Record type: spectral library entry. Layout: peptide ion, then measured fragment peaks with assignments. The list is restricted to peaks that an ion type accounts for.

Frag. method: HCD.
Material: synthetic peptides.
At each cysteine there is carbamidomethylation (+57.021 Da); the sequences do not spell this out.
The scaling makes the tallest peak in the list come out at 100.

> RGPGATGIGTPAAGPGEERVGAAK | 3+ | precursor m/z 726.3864
1309.686 26 y14
1212.637 13 y13
1164.610 20 b14
1141.598 29 y12
1107.594 17 b13
1079.603 8 a13
1070.559 63 y11
1036.552 13 b12
1016.024 10 b23 2+
1013.537 56 y10
980.499 8 b22 2+
916.487 11 y9
868.464 100 b10
850.454 20 b10-H2O
840.469 28 a10
767.416 33 b9
730.421 14 y7
720.385 18 precursor-H2O 3+
710.396 26 b8
655.347 80 y14 2+
597.311 28 b7
571.302 29 y12 2+
535.783 48 y11 2+
518.781 11 b12 2+
509.776 12 b12-H2O 2+
507.272 54 y10 2+
474.257 18 b11-H2O 2+
434.735 19 b10 2+
425.730 15 b10-H2O 2+
384.212 11 b9 2+
297.156 10 internal PAAG
240.134 19 internal PAA
169.097 21 internal PA
147.113 14 y1
141.102 10 internal PA-CO
130.086 8 y1-NH3
Confidence in the match: 99%

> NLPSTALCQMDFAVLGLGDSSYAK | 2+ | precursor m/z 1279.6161
1974.916 10 y18
1684.790 9 y16-NH3
1573.767 17 y15
1442.709 24 y14
1327.669 22 y13
1180.616 32 y12
1166.052 23 y22 2+
1109.582 39 y11
1010.514 83 y10
897.433 100 y9
840.402 25 y8
727.325 68 y7
697.382 11 b7
670.306 13 y6
630.291 11 internal PSTALC
584.302 13 b6
566.296 12 b6-H2O
555.274 33 y5
468.245 15 y4
381.211 13 y3
357.176 36 internal PSTA
286.141 10 internal PST
268.129 28 internal PST-H2O
228.134 19 b2
200.139 39 a2
147.112 9 y1
Confidence in the match: 99%

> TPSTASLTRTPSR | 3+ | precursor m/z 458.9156
637.347 24 y12 2+
628.341 1 y12-H2O 2+
588.820 100 y11 2+
579.815 8 y11-H2O 2+
545.304 26 y10 2+
536.297 2 y10-H2O 2+
494.781 17 y9 2+
452.913 13 precursor-H2O 3+
425.233 83 y12 3+
415.748 1 y7 2+
359.203 2 y3
286.139 1 b3
268.129 1 b3-H2O
199.108 10 b2
185.092 3 internal PS
175.119 2 y1
171.113 11 a2
157.097 2 internal PS-CO
Confidence in the match: 99%

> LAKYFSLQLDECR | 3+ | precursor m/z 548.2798
951.529 15 b8
823.469 24 b7
820.361 35 y6
803.334 24 y6-NH3
802.344 3 y6-H2O
765.374 10 y12 2+
756.861 7 y12-NH3 2+
729.856 13 y11 2+
721.343 6 y11-NH3 2+
710.387 31 b6
692.298 100 y5
623.357 6 b5
579.219 83 y4
526.268 3 internal KYFS
476.271 12 b8 2+
464.192 27 y3
412.240 4 b7 2+
410.682 5 y6 2+
403.233 4 b7-H2O 2+
401.679 20 y6-H2O 2+
346.654 8 y5 2+
335.150 16 y2
242.149 5 internal LQ
201.124 4 internal SL
185.128 9 b2
157.134 9 a2
136.076 4 imm Y
120.081 6 imm F
Confidence in the match: 99%

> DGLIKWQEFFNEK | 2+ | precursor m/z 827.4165
1255.616 36 y9
1127.519 44 y8
941.439 14 y7
924.422 19 y7-NH3
818.406 21 precursor-H2O 2+
813.373 31 y6
713.401 14 b6
684.335 13 y5
628.311 27 y9 2+
537.270 18 y4
390.197 23 y3
286.139 100 b3
276.155 19 y2
258.144 44 a3
242.185 21 internal IK
147.112 40 y1
130.087 15 y1-NH3
129.103 90 y1-H2O
120.080 25 imm F
Confidence in the match: 99%

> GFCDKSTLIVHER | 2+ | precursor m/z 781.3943
1357.681 16 y11
1197.660 34 y10
1082.634 32 y9
954.532 100 y8
937.519 18 y8-NH3
867.504 60 y7
766.457 34 y6
653.376 38 y5
540.290 43 y4
441.218 40 y3
424.195 17 y3-NH3
366.177 11 internal VHE
365.126 18 b3
304.162 13 y2
276.064 38 internal CD
244.129 15 internal DK
205.096 17 b2
177.102 58 a2
175.119 48 y1
133.043 76 imm C(cam)
120.080 35 imm F
110.071 27 imm H
Confidence in the match: 99%